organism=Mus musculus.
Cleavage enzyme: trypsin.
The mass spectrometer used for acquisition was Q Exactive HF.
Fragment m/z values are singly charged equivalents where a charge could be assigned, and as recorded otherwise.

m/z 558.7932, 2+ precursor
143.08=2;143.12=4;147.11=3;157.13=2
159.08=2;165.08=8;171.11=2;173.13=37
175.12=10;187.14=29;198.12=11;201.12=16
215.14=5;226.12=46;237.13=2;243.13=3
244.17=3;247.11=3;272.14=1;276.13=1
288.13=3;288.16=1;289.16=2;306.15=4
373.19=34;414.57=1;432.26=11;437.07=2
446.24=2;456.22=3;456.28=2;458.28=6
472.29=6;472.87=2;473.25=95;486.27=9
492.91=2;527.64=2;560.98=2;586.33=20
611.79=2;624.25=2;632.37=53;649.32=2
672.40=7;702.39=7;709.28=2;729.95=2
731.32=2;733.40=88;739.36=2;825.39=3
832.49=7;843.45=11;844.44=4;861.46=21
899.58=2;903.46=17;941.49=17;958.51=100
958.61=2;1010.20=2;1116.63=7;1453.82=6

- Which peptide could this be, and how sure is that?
  SAPQFIPSNR
Assignment confidence: 99%

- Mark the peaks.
  b2+ = 159.08 | y1+ = 175.12 | int. PQ-CO = 198.12 | int. PQ = 226.12 | y2-NH3+ = 272.14 | int. QF = 276.13 | y2+ = 289.16 | int. PQF = 373.19 | y4-NH3+ = 456.22 | y4+ = 473.25 | int. PQFI = 486.27 | y5+ = 586.33 | y6+ = 733.40 | y7-H2O+ = 843.45 | y7-NH3+ = 844.44 | y7+ = 861.46 | y8-NH3+ = 941.49 | y8+ = 958.51

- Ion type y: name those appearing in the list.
  y1, y2, y4, y5, y6, y7 and y8.

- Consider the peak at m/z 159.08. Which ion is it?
  The peak at m/z 159.08 is b2+: the first 2 residues (SA), charge 1+.